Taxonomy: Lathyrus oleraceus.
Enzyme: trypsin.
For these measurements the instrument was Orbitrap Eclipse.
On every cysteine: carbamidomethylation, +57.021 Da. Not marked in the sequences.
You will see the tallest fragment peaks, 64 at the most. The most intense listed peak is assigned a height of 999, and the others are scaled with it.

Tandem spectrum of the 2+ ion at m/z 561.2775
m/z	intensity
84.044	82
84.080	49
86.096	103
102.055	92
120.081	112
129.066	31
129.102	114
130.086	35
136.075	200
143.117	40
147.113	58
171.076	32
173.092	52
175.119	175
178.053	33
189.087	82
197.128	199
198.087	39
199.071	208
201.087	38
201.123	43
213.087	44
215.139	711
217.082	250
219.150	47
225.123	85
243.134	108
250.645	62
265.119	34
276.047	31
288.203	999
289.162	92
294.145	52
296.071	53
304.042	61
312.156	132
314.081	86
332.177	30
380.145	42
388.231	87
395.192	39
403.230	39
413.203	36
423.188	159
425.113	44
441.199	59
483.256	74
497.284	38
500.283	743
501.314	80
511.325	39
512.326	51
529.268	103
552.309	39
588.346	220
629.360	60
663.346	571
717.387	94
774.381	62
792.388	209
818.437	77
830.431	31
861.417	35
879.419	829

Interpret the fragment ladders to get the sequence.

A precursor at m/z 561.2775 with charge 2+ means a neutral mass of 1120.540 Da.

The y ions, taken from the C-terminus, build up from water plus a proton (19.018):
y1 175.119: +156.101 = R
y2 288.203: +113.084 = L/I
y3 403.230: +115.027 = D
y4 500.283: +97.053 = P
y5 663.346: +163.063 = Y
y6 792.388: +129.042 = E
y7 879.419: +87.031 = S
From: last y ion; to: whole peptide (MH+); difference: 242.13 = a gap, perhaps E + L/I, or K + N

Partial sequence: <242.13>SEYPDLR. Read L as L or I.

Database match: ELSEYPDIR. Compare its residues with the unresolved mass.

EL weighs 242.127, for the gap of 242.13.
Whole peptide: calculated 1120.540 Da, measured 1120.540.

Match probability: 0.99
Ions assigned:
| m/z | ion |
|---|---|
| 84.04 | E-H2O immonium |
| 86.10 | L/I immonium |
| 102.06 | a1 |
| 136.08 | Y immonium |
| 175.12 | y1 |
| 189.09 | int SE-CO |
| 199.07 | int SE-H2O |
| 201.12 | int LS |
| 213.09 | int PD |
| 215.14 | a2 |
| 217.08 | int SE |
| 225.12 | b2-H2O |
| 243.13 | b2 |
| 250.65 | y4 2+ |
| 288.20 | y2 |
| 312.16 | b3-H2O |
| 332.18 | y5 2+ |
| 380.15 | int SEY |
| 403.23 | y3 |
| 441.20 | b4-H2O |
| 483.26 | y4-NH3 |
| 500.28 | y4 |
| 663.35 | y5 |
| 774.38 | y6-H2O |
| 792.39 | y6 |
| 861.42 | y7-H2O |
| 879.42 | y7 |